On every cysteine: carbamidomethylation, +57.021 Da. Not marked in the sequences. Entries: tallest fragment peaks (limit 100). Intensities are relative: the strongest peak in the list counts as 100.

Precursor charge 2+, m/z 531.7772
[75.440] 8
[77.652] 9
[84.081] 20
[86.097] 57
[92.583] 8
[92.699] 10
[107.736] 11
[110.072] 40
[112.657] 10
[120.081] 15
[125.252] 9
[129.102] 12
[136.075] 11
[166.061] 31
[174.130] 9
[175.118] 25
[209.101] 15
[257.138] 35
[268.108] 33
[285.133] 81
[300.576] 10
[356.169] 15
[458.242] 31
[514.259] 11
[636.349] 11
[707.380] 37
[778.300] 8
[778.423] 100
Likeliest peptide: FHAASLNFR (prob. 0.99)
Mods: none
Chemical formula: C49H71N15O12
Precursor mass error: -0.8 ppm
Share of listed intensity explained: 69%
Order taken from the database: S5-F8
Assignments:
  86.097 immonium L/I
  110.072 immonium H
  120.081 immonium F
  175.118 y1+
  209.101 int. HA
  257.138 a2+
  285.133 b2+
  356.169 b3+
  458.242 y8++
  636.349 y5+
  707.380 y6+
  778.423 y7+

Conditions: The origin of the sample is Aspergillus brasiliensis CBS 101740. Conditions of this sample: strain: CBS 101740; material: conidia; treatment: untreated control; dose: 0 J/cm2. Cleaved with trypsin. The data come from Q Exactive HF.